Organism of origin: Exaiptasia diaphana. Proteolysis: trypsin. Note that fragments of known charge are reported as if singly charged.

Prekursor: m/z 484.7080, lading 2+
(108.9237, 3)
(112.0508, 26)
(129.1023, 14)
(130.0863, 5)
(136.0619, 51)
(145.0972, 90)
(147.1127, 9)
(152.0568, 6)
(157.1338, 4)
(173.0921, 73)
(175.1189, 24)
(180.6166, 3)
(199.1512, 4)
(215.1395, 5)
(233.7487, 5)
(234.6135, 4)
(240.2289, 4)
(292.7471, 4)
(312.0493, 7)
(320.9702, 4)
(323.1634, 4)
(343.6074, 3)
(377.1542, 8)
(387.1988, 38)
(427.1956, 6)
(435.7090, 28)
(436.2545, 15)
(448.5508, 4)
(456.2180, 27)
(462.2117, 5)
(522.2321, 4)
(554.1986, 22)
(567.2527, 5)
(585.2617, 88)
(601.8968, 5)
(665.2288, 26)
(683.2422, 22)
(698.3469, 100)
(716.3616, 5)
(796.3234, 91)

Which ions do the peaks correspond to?
y6-H3PO4 at 698.3469; y6 at 796.3234; a2 at 145.0972; y5-H3PO4 at 585.2617; b2 at 173.0921; y3 at 387.1988; y4-H3PO4 at 456.2180; y5-H2O at 665.2288; y1 at 175.1189; y4 at 554.1986; y5 at 683.2422

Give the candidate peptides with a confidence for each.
{"TALES[Phospho]PDR": "99%"}